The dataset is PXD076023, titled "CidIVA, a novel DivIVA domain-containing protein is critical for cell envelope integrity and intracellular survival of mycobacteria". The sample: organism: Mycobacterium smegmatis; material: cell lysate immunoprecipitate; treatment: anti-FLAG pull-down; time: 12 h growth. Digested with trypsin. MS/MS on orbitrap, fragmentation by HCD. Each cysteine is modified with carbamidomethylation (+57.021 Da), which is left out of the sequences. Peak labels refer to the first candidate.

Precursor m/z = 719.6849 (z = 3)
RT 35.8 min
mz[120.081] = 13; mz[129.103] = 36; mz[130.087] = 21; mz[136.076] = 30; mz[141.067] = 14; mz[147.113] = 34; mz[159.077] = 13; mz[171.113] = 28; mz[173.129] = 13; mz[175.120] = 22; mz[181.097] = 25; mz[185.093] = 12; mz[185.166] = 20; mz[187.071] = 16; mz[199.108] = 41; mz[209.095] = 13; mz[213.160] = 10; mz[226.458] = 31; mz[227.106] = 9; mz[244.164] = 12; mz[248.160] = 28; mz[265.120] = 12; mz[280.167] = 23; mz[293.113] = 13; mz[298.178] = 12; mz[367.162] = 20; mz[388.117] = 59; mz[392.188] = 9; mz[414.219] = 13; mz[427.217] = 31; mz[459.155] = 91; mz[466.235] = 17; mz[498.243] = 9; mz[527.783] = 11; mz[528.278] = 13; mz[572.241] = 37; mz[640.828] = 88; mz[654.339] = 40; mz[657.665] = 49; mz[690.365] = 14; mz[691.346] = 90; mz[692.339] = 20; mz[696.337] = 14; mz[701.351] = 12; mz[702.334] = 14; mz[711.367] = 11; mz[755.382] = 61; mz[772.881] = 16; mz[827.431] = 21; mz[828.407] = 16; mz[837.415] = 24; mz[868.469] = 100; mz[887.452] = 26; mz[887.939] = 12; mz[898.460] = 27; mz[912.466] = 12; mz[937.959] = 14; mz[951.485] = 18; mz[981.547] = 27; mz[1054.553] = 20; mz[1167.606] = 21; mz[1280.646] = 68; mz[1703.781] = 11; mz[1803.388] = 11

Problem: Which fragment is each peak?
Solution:
ion	m/z
y13^2+	691.346
y12^2+	640.828
y12	1280.646
y18^3+	657.665
y1-18	129.103
y1	147.113
internal-PTVE	427.217
immonium Y	136.076
y2	248.160
y8	898.460
y15^2+	837.415
internal-PTV-18	280.167
y7	827.431
y1-17	130.087
y10	1054.553
b4-18	367.162
b5-18	466.235
y14^2+	772.881
b2	187.071
y15-18^2+	828.407
y6	690.365
y7^2+	414.219
a2	159.077
internal-PTV	298.178
y10^2+	527.783

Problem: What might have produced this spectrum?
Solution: ADPTVEYTPEGVAHLEAETK
P(correct): 99%